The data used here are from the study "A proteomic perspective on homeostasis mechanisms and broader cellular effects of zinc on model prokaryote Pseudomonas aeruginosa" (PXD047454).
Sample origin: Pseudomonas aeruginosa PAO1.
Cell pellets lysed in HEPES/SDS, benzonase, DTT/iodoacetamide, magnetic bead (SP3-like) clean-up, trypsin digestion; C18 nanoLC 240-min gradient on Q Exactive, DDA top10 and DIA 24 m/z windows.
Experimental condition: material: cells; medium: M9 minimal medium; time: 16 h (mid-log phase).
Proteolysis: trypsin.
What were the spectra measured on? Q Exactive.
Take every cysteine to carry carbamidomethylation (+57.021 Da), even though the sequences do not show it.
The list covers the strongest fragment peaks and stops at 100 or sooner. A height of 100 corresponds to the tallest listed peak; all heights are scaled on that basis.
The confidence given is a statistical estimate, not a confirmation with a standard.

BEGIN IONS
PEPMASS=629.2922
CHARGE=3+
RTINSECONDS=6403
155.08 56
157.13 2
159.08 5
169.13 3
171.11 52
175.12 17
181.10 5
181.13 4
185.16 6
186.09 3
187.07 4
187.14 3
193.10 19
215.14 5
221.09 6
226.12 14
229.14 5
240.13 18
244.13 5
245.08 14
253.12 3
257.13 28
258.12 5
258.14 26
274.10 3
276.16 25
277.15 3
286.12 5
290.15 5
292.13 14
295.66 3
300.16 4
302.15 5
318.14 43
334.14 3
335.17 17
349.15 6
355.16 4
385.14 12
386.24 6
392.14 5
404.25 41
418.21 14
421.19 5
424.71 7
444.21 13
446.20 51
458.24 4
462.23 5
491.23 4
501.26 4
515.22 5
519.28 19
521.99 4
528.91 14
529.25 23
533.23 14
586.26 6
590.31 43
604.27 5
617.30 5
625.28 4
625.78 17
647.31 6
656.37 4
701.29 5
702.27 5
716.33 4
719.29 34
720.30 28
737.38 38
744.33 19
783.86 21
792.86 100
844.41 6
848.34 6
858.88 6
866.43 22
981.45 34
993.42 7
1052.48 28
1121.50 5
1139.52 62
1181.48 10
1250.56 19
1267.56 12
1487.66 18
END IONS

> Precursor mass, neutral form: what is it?
The m/z less the proton mass (1.00728), all multiplied by 3, is 1884.855 Da.

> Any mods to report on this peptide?
None to report.

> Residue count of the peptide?
17 residues in total.

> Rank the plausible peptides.
GLMPGYQSADEFADKEK (prob. 99%)

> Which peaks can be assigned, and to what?
792.86 y14^2, 1139.52 y10, 155.08 int PG, 171.11 b2, 446.20 int PGYQ, 590.31 y5, 318.14 int PGY, 404.25 y3, 737.38 y6, 981.45 y8, 1052.48 y9, 258.14 y2-H2O, 276.16 y2, 529.25 y14^3 13C, 866.43 y7, 783.86 y14-H2O^2, 193.10 int GY-CO, 744.33 y13^2, 519.28 y4, 1250.56 y11-NH3, 1487.66 y13, 625.78 y11-NH3^2, 245.08 int DE, 292.13 int YQ, 528.91 y14^3, 533.23 int PGYQS, 444.21 int ADKE, 424.71 y7-H2O^2, 386.24 y3-H2O, 349.15 int GYQ, 221.09 int GY, 302.15 b3, 244.13 int DK, 392.14 int DEF, 604.27 int PGYQSA, 159.08 int SA, 286.12 int MPG, 462.23 int FADK, 501.26 y4-H2O, 625.28 y11-H2O^2, 187.07 int AD, 491.23 y8^2, 295.66 y5^2, 274.10 int SAD, 334.14 int FAD